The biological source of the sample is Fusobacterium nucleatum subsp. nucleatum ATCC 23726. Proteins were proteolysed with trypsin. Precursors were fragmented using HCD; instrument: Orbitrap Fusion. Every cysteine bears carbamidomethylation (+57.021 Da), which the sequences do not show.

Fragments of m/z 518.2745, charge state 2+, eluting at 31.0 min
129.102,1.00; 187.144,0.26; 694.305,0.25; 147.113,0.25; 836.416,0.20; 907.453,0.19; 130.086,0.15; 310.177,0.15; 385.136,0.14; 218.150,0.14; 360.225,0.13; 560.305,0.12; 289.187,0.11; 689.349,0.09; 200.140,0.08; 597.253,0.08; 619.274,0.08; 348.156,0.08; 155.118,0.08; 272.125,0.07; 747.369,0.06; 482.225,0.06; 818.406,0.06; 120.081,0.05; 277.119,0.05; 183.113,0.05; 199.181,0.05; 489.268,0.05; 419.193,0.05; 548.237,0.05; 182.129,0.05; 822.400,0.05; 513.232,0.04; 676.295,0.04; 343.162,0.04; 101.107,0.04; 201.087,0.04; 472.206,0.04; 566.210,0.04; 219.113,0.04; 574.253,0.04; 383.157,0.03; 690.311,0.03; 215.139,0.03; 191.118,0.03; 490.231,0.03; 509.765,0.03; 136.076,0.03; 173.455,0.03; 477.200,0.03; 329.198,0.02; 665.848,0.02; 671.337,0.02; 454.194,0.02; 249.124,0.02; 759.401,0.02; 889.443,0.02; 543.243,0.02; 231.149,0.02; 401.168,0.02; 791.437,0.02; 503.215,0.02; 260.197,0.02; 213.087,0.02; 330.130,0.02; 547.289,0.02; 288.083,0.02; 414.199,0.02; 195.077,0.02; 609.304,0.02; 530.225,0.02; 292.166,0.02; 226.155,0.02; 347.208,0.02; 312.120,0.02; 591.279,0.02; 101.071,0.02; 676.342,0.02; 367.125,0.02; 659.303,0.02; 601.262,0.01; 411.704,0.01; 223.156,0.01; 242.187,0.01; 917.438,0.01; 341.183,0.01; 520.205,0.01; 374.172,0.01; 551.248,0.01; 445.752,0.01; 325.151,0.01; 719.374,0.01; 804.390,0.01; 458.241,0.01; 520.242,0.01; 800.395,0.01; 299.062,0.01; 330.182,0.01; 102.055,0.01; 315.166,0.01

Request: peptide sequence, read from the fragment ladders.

Neutral mass 1034.534 Da (precursor m/z 518.2745, 2+).

y ladder, starting at 19.018 for water plus a proton, read from the C-terminus:
y1 147.113: +128.095 = K
y2 218.150: +71.037 = A
y3 289.187: +71.037 = A
y4 360.225: +71.038 = A
y5 489.268: +129.043 = E
y6 560.305: +71.037 = A
y7 689.349: +129.044 = E
y8 836.416: +147.067 = F
y9 907.453: +71.037 = A
How far from the last y ion to MH+? 128.09 = K

b-ion series, N-terminus onward, starting at 1.007 (a proton):
b2 200.140: +199.133 = tentatively A + K, order unknown
b3 347.208: +147.068 = F
b5 547.289: +200.081 = tentatively A + E, order unknown
b7 747.369: +200.080 = tentatively A + E, order unknown
b8 818.406: +71.037 = A
b9 889.443: +71.037 = A
Remaining mass between the last b ion and MH+ - H2O: 128.09 = K

The spectrum is assigned to KAFEAEAAAK, calculated mass 1034.540 Da.

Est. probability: 90%
Ion assignments: {"y1": 147.113, "y2": 218.150, "y3": 289.187, "y4": 360.225, "y5": 489.268, "y6": 560.305, "y7": 689.349, "y8": 836.416, "y9": 907.453, "b2": 200.140, "b3": 347.208, "b5": 547.289, "b7": 747.369, "b8": 818.406, "b9": 889.443, "y1-H2O": 129.102, "y1-NH3": 130.086, "y7-H2O": 671.337, "b2-H2O": 182.129, "b2-NH3": 183.113, "b3-H2O": 329.198, "b3-NH3": 330.182, "b4-H2O": 458.241, "b6-NH3": 659.303, "b8-H2O": 800.395, "a1": 101.107, "a7": 719.374, "prec-NH3++": 509.765, "int. AEA": 272.125, "int. EAE-H2O": 312.120, "int. EAE": 330.130, "int. AEAA": 343.162, "int. AFE": 348.156, "int. EAEA": 401.168, "int. AFEA": 419.193, "int. FEAE": 477.200, "immonium E": 102.055, "immonium F": 120.081}